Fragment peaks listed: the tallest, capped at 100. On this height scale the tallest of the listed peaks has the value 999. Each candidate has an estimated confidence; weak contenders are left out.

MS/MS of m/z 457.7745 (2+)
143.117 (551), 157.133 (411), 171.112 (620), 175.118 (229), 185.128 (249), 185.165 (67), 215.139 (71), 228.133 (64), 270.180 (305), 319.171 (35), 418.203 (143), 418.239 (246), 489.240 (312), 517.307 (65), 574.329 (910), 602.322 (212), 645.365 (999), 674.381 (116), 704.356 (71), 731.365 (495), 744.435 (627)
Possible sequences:
#1 AVVAGVVSGR: confident
Molecular formula: C39H71N13O12
Share of listed intensity explained: 68%
Bonds covered: 7 of 9
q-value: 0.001
Measured neutral mass: 913.534 Da
Peak labels: 143.117 (a2+), 171.112 (b2+), 175.118 (y1+), 228.133 (int VAG), 270.180 (b3+), 319.171 (y3+), 418.239 (y4+), 517.307 (y5+), 574.329 (y6+), 645.365 (y7+), 744.435 (y8+)

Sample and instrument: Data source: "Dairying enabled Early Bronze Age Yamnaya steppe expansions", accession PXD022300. Sample conditions: organism: Homo sapiens; material: dental calculus (ancient). Protein digestion was performed with trypsin. MS/MS acquired on Q Exactive HF.